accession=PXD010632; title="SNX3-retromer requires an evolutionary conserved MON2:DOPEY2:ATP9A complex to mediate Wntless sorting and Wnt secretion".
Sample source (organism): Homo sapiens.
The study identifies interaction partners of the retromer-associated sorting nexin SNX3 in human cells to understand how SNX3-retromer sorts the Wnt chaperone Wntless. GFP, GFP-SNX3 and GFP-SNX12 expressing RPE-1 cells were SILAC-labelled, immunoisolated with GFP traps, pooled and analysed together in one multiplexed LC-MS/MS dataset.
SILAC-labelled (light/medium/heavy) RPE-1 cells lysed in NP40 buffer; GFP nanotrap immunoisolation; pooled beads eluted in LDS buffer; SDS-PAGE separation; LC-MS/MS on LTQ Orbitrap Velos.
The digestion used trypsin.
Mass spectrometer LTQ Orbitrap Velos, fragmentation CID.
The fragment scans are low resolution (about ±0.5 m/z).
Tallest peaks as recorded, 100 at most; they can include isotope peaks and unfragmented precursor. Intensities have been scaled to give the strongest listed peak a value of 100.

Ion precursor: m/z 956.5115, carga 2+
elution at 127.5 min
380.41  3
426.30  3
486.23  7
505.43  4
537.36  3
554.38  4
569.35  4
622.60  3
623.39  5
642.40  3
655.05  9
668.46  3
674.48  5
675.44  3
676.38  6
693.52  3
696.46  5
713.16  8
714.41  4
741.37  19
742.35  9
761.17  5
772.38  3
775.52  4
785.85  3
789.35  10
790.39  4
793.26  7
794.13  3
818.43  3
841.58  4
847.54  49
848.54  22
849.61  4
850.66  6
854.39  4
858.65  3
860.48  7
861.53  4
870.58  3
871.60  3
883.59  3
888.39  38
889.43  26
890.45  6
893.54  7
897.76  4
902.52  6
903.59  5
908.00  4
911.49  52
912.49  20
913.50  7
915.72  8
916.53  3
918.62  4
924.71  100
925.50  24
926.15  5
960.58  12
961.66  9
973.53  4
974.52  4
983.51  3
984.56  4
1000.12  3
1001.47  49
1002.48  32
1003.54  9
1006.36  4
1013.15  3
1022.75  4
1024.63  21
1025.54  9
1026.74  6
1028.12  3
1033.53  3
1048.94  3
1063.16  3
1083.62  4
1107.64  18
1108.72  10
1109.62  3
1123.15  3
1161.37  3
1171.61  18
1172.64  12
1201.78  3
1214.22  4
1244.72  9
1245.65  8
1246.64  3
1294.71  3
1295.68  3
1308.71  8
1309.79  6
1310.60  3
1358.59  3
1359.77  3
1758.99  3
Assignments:
426.30 y4+
554.38 y5+
911.49 y8+
1024.63 y9+
1171.61 y10+
1308.71 y11+
655.05 y11++
741.37 b6+
888.39 b7+
1001.47 b8+
1358.59 b11+
537.36 y5-NH3+
893.54 y8-H2O+
983.51 b8-H2O+
860.48 a7+
973.53 a8+
742.35 b6+ iso1
889.43 b7+ iso1
912.49 y8+ iso1
1002.48 b8+ iso1
1025.54 y9+ iso1
1172.64 y10+ iso1
1309.79 y11+ iso1
1359.77 b11+ iso1
Candidate sequences:
1) VLDFEHFLPM[Oxidation]LQTVAK[Label:13C(6)15N(2)] 0.99
Modifications: oxidation on M10 and a heavy SILAC label on K16; Chemical formula: C83[13C]6H138N18[15N]2O24S; Precursor mass error: +1.5 ppm; Bond coverage: 6 of 15; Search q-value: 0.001; Taxon: Homo sapiens; Measured neutral mass: 1911.008 Da